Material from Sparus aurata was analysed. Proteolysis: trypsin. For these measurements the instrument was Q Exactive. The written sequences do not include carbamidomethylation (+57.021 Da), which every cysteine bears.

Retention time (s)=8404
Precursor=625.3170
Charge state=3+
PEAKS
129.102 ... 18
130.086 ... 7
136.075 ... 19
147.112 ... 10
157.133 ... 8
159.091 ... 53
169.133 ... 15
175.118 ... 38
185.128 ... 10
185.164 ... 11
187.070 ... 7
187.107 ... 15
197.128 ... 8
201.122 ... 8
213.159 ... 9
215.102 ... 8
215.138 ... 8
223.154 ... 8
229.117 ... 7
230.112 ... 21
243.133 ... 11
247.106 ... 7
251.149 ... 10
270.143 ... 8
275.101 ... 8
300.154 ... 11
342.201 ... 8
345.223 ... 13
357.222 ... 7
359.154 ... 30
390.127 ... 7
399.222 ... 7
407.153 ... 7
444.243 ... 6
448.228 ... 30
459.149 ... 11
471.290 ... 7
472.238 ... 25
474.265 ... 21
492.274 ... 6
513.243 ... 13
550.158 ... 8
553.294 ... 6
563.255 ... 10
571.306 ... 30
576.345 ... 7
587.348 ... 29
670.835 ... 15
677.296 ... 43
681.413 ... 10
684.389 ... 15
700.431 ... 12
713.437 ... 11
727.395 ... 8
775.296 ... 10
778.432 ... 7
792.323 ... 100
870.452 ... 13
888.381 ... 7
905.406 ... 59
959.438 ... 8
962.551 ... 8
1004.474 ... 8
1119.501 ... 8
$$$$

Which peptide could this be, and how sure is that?
TQEIVLADVIDNDSWR (firm, 99%)

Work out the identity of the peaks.
157.133 → internal-LA-CO
159.091 → imm W
175.118 → y1
185.128 → internal-LA
185.164 → internal-IV-CO
187.070 → internal-AD
187.107 → internal-DV-CO
201.122 → internal-ID-CO
213.159 → internal-IV
215.102 → internal-DV
215.138 → internal-EI-CO
229.117 → internal-ID
230.112 → b2
243.133 → internal-EI
300.154 → internal-LAD
342.201 → internal-EIV
359.154 → b3
399.222 → internal-VLAD
444.243 → a4
448.228 → y3
472.238 → b4
553.294 → b5-H2O
563.255 → y4
571.306 → b5
677.296 → y5
684.389 → b6
775.296 → y6-NH3
792.323 → y6
870.452 → b8
888.381 → y7-NH3
905.406 → y7
1004.474 → y8
1119.501 → y9

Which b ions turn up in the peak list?
b2, b3, b4, b5, b6 and b8.

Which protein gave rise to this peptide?
PurE domain-containing protein (PAICS, A0A671TYT7), residues 814 to 829.

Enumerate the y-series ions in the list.
y1, y3, y4, y5, y6, y7, y8 and y9.

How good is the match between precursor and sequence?
Calculation gives m/z 625.3145, hence an error of +4.0 ppm.